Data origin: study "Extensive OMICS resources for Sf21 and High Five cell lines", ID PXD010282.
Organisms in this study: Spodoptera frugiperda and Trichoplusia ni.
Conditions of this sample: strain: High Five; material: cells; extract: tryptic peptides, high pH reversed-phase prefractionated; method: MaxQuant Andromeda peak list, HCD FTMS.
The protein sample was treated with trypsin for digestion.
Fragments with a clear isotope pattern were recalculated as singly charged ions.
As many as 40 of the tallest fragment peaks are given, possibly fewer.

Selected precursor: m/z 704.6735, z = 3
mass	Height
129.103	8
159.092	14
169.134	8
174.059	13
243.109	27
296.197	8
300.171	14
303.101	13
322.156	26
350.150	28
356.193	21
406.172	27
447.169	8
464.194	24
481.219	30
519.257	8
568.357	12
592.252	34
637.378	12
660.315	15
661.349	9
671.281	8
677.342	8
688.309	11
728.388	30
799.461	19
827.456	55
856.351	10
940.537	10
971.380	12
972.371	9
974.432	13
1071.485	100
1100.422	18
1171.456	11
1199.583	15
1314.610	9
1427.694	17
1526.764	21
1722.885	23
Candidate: [Acetyl]-MESPVVLDKPPEYHGSER
Match confidence: very high, 99%
Competing matches: n/a
Precursor error: -0.3 ppm | Share of listed intensity explained: 32% | Bond coverage: 9 of 17 | Source protein: BAG domain-containing protein Samui isoform X1 (LOC113494748, A0A7E5VL35) | Protein positions: 1-18 | Observed mass: 2110.999 Da | Order not shown by the fragments: P4-V5, P11-R18
Fragment annotation: 174.059 = b1, 296.197 = PVV internal, 303.101 = b2, 671.281 = PEYHGS internal, 974.432 = y8, 1071.485 = y9, 1199.583 = y10, 1314.610 = y11, 1427.694 = y12, 1526.764 = y13, 1722.885 = y15